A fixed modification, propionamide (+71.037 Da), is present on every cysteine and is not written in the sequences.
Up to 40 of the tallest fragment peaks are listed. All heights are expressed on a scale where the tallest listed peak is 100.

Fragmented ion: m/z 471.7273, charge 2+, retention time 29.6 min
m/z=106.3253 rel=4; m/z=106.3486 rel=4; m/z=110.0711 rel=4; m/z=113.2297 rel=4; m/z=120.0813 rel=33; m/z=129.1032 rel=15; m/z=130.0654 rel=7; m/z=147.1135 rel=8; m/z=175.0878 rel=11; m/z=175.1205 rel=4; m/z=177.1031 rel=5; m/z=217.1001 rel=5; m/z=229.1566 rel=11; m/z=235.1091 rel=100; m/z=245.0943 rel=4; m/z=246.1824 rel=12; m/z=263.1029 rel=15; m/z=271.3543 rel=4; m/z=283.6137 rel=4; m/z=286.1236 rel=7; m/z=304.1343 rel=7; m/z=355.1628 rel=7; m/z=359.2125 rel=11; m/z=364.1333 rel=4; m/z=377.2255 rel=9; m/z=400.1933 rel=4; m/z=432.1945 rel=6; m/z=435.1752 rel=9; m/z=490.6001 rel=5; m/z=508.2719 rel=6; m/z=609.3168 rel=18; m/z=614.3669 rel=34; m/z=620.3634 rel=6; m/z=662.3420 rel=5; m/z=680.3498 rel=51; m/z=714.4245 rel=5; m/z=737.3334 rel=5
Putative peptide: DFATMMVK (99%)
Modifications: none
Chemical formula: C41H67N9O12S2
Calculated mass: 941.4351 Da
Error: +5.3 ppm
Explained intensity: 71%
Backbone bonds with an ion: 6 of 7
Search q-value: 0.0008
Order not fixed by the main ion series: D1-F2
Annotated peaks: 147.1135 -> y1 | 246.1824 -> y2 | 377.2255 -> y3 | 508.2719 -> y4 | 609.3168 -> y5 | 680.3498 -> y6 | 263.1029 -> b2 | 129.1032 -> y1-H2O | 229.1566 -> y2-NH3 | 359.2125 -> y3-H2O | 662.3420 -> y6-H2O | 245.0943 -> b2-H2O | 235.1091 -> a2 | 286.1236 -> internal ATM-H2O | 304.1343 -> internal ATM | 435.1752 -> internal ATMM | 120.0813 -> immonium F

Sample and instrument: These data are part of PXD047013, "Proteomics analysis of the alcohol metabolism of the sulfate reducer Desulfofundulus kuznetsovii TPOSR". The sample derives from Desulfofundulus sp. TPOSR. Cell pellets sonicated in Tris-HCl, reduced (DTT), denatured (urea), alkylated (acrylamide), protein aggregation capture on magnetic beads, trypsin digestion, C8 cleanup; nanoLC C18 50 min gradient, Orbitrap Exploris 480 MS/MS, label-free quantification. The sample: strain: TPOSR (DSM 110707); genome: GCF_011393055.1; material: cells; treatment: lactate (20 mM) as electron donor; time: mid-exponential phase. The enzyme used for digestion was trypsin. Instrument: Orbitrap Exploris 480; fragmentation: HCD.